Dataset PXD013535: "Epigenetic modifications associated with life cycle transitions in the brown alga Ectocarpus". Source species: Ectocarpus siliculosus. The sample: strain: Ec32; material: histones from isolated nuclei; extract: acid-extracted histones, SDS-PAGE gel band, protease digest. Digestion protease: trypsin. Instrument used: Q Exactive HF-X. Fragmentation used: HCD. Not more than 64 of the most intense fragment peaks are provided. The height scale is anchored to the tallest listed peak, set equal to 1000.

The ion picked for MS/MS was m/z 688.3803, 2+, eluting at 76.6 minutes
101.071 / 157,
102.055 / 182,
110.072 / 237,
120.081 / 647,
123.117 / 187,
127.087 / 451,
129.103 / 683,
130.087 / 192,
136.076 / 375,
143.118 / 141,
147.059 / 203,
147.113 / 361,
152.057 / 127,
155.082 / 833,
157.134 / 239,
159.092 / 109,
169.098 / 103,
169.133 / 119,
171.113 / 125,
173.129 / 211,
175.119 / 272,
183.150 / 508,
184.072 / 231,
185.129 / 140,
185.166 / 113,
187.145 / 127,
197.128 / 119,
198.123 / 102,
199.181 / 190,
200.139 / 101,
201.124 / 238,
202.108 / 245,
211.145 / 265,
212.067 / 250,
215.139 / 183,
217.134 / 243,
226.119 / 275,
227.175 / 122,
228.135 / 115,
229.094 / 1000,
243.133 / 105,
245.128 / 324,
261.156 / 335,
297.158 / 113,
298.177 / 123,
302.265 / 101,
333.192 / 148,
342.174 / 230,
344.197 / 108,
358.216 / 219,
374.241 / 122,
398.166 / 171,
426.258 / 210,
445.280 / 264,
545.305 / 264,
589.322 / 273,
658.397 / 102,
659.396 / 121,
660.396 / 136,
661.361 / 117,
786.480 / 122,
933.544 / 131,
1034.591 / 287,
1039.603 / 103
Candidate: NNITFDLIAINK
Confidence in the match: 0.99
Other possibilities: none in contention
Modifications: none
Calculated mass: 1374.7507 Da
Error: -3.4 ppm
Source protein: Uncharacterized protein (Esi_0076_0027, D8LSP3)
Stretches of unproven order: D6-I8
Fragment ions: immonium F (120.081), y1-H2O (129.103), y1-NH3 (130.087), y1 (147.113), b2-NH3 (212.067), b2 (229.094), y2 (261.156), b3 (342.174), y3 (374.241), y4 (445.280), y7 (786.480), y8 (933.544), y9 (1034.591)